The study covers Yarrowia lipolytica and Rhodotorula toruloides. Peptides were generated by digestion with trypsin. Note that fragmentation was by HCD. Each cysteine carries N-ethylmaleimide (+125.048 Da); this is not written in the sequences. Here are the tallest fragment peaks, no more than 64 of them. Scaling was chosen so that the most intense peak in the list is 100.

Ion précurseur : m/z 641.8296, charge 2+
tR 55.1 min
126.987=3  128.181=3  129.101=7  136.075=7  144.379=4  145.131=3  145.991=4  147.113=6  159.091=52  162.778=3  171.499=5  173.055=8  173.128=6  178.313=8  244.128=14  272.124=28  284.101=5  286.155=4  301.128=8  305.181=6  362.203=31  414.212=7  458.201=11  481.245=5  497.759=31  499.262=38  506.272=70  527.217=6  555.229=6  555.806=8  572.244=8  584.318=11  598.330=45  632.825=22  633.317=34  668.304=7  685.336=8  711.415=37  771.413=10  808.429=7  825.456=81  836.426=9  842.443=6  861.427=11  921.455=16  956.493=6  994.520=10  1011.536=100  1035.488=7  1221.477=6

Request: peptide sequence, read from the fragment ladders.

The neutral mass is 1281.645 Da for the 2+ precursor at m/z 641.8296.

y series read C-terminus first; origin at water plus a proton (19.018):
y1 147.113: +128.095 = K
y3 305.181: +158.068 = possibly A + S, or G + T (order not shown)
y4 362.203: +57.022 = G
y5 499.262: +137.059 = H
y6 598.330: +99.068 = V
y7 711.415: +113.085 = L/I
y8 825.456: +114.041 = N
y9 1011.536: +186.080 = W
Interval from the last y ion to the full peptide (MH+): 271.12 = possibly D + R (order not shown)

b fragments, read from the N-terminus, starting with one proton (1.007):
b2 173.055: +172.048 = possibly D + G (order not shown)
b3 272.124: +99.069 = V
b4 458.201: +186.077 = W
b5 572.244: +114.043 = N
b6 685.336: +113.092 = L/I
b8 921.455: +236.119 = possibly H + V (order not shown)

Result: [gap 172.048]VWNLVHG[gap 158.068]K, incomplete where a mass is shown. Mass does not tell L from I, so L stands for either.

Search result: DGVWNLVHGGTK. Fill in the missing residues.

172.048: DG, 172.048 by calculation
158.068: GT, 158.069 by calculation
The whole peptide comes to 1281.647 Da, against 1281.645 measured.

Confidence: high
Fragment ions:
ion	m/z
y1-H2O	129.10
y1	147.11
W immonium	159.09
b2	173.06
a3	244.13
b3	272.12
int VW	286.16
int WN	301.13
y3	305.18
y4	362.20
int WNL	414.21
b4	458.20
y9-NH3(2+)	497.76
y5	499.26
y9(2+)	506.27
y10(2+)	555.81
b5	572.24
y11(2+)	584.32
y6	598.33
precursor-H2O(2+)	632.83
precursor-NH3(2+)	633.32
b6-NH3	668.30
b6	685.34
y7	711.42
y8-NH3	808.43
y8	825.46
b8	921.46
y9	1011.54